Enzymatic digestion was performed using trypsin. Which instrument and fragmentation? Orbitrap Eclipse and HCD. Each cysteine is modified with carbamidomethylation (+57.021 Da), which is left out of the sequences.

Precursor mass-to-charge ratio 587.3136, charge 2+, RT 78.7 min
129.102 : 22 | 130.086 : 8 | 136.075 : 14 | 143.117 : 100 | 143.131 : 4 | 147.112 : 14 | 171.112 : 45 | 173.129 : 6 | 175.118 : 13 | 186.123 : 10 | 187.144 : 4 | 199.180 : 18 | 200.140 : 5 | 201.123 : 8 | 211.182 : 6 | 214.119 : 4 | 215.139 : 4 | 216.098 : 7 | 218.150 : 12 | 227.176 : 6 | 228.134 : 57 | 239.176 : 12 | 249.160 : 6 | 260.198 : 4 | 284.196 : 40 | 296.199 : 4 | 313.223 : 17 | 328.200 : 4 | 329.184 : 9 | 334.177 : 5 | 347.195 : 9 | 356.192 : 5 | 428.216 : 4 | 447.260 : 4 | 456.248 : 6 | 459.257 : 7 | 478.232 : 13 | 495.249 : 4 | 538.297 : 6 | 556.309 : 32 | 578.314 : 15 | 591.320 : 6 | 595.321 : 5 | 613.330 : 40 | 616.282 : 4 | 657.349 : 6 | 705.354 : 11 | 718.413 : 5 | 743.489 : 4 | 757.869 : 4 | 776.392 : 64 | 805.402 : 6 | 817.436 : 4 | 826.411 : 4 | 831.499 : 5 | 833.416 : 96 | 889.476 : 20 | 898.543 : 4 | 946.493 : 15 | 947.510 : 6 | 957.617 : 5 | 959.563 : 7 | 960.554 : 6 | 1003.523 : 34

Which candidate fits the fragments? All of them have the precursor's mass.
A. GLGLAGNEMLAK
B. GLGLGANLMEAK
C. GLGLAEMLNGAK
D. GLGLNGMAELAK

Answer: B

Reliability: 99%
Annotation: 129.102 (y1-18); 130.086 (y1-17); 143.117 (a2); 147.112 (y1); 171.112 (b2); 200.140 (a3); 201.123 (y2-17); 218.150 (y2); 228.134 (b3); 284.196 (LGL internal); 329.184 (y3-18); 347.195 (y3); 356.192 (LGAN internal); 478.232 (y4); 578.314 (precursor-18^2+); 591.320 (y5); 705.354 (y6); 776.392 (y7); 833.416 (y8); 946.493 (y9); 1003.523 (y10)